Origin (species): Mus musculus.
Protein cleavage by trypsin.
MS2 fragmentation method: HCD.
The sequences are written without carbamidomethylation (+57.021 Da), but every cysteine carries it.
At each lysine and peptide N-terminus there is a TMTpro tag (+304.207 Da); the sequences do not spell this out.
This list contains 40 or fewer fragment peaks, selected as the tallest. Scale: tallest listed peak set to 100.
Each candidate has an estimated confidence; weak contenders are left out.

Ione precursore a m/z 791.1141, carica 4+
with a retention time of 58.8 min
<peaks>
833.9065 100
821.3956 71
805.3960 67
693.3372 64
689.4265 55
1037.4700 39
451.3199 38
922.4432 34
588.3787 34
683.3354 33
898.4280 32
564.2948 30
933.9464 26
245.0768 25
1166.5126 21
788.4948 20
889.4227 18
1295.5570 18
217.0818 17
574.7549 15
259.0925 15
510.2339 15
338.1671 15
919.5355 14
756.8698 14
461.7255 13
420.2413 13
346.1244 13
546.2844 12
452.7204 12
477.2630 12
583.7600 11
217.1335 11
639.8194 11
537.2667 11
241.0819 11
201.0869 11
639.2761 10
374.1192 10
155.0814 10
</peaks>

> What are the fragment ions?
- int GP, 155.0814
- int EA, 201.0869
- int SE, 217.0818
- int EE-H2O, 241.0819
- int DE, 245.0768
- int EE, 259.0925
- int TDE, 346.1244
- int DEE, 374.1192
- b1, 420.2413
- y1, 451.3199
- b2, 477.2630
- y11+++, 537.2667
- b3-H2O, 546.2844
- b3, 564.2948
- y2, 588.3787
- y8++, 639.8194
- y9++, 683.3354
- y3, 689.4265
- b4, 693.3372
- y10++, 756.8698
- y4, 788.4948
- y11++, 805.3960
- b5, 821.3956
- y12++, 833.9065
- y13-H2O++, 889.4227
- y13++, 898.4280
- y5, 919.5355
- b6, 922.4432
- y14++, 933.9464
- b7, 1037.4700
- b8, 1166.5126
- b9, 1295.5570

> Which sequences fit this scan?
{"DGSEQTDEEAEGPFSDDEMVTHK": 0.99}

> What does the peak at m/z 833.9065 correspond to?
mz=833.9065; ion=y12++; description=the last 12 residues (GPFSDDEMVTHK), charge 2+

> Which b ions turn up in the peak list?
b1, b2, b3, b4, b5, b6, b7, b8 and b9.